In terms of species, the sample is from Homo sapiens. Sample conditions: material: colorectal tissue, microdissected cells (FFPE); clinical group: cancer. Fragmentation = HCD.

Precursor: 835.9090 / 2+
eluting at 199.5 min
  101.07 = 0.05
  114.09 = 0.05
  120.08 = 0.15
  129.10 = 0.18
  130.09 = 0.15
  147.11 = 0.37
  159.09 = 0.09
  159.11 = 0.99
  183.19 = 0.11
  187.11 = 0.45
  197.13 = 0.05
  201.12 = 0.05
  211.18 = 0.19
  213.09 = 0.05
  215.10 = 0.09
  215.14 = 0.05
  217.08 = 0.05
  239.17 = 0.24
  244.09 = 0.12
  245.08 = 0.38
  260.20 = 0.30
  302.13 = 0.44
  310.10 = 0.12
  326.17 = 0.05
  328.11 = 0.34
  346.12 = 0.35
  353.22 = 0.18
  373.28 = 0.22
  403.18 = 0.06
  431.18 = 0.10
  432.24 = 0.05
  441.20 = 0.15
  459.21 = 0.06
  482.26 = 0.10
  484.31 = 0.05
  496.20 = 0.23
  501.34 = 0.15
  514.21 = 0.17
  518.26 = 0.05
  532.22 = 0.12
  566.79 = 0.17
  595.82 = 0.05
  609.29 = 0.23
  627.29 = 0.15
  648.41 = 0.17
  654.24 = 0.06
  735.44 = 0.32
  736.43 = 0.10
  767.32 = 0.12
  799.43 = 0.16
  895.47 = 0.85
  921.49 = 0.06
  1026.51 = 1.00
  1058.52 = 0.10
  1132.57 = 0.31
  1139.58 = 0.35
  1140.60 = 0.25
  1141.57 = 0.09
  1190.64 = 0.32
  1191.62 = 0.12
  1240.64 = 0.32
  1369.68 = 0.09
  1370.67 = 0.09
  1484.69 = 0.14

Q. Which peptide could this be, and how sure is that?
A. SVDETLMC[Carbamidomethyl]SFQILK (prob. 99%)

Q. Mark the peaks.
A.
  147.11 y1
  260.20 y2
  373.28 y3
  501.34 y4
  648.41 y5
  735.44 y6
  895.47 y7
  1026.51 y8
  1139.58 y9
  1240.64 y10
  1369.68 y11
  187.11 b2
  302.13 b3
  431.18 b4
  532.22 b5
  129.10 y1-H2O
  130.09 y1-NH3
  484.31 y4-NH3
  514.21 b5-H2O
  627.29 b6-H2O
  159.11 a2
  403.18 a4
  197.13 int. TL-H2O
  215.10 int. VD
  215.14 int. TL
  217.08 int. DE-CO
  245.08 int. DE
  328.11 int. DET-H2O
  346.12 int. DET
  459.21 int. DETL
  101.07 Q immonium
  120.08 F immonium

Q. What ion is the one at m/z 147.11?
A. The peak at m/z 147.11 belongs to y1, i.e. the last residue (K), charge 1+.

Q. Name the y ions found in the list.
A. y1, y2, y3, y4, y5, y6, y7, y8, y9, y10 and y11.

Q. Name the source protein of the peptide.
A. Serine/threonine-protein phosphatase PP1-alpha catalytic subunit (PPP1CA, P62136), residues 284 to 297; it is shared, with other genes numbering 2.

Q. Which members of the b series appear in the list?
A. b2, b3, b4 and b5.